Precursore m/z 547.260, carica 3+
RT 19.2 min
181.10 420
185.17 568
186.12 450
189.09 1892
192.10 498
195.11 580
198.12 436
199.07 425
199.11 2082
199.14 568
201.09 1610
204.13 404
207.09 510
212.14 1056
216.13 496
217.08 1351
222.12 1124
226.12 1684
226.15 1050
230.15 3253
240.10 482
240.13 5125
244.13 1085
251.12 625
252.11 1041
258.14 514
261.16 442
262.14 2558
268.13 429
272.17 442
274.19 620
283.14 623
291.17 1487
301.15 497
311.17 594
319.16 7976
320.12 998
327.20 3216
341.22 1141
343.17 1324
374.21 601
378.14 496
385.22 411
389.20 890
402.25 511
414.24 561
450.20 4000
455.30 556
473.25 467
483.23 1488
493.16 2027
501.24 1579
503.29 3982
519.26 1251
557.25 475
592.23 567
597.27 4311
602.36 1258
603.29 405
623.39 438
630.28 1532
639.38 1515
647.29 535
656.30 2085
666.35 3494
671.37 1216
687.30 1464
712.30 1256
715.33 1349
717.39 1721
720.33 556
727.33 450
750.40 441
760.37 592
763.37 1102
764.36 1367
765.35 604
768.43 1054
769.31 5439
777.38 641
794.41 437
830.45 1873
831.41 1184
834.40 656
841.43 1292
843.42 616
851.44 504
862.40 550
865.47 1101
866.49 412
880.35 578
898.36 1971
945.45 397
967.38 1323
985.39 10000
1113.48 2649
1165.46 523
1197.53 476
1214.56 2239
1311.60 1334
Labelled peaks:
- 201.09: b2
- 244.13: y2-H2O
- 262.14: y2
- 301.15: y3-H2O
- 311.17: b3-H2O
- 319.16: y3
- 320.12: int. GDF
- 327.20: int. KPT
- 414.24: int. PTKS
- 450.20: y4
- 455.30: int. KPTK
- 557.25: y10^2
- 597.27: y5
- 647.29: y12-H2O^2
- 656.30: y12^2
- 712.30: y6
- 769.31: y7
- 880.35: y8-H2O
- 898.36: y8
- 967.38: y9-H2O
- 985.39: y9
- 1113.48: y10
- 1311.60: y12
Rank 1: AEKPTKSEGDFMGDK
ID confidence: 99%
Molecular formula: C69H110N18O26S; Calculated mass: 1638.7559 Da; Explained intensity: 41%; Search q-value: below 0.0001; Precursor neutral mass: 1638.758 Da; Order not fixed by the main ion series: A1-E2, P4-T5, D14-K15

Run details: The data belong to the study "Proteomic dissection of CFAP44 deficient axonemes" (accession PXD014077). The specimen is from Leishmania mexicana MHOM/GT/2001/U1103. Sample details: strain: MHOM/GT/2001/U1103 Cas9 T7; material: flagellar skeletons (axonemes) of promastigotes; genotype: parental (Cas9 T7); extract: detergent- and salt-insoluble flagellar skeleton fraction. Protease: trypsin. Fragment spectra were generated by HCD and measured on Q Exactive.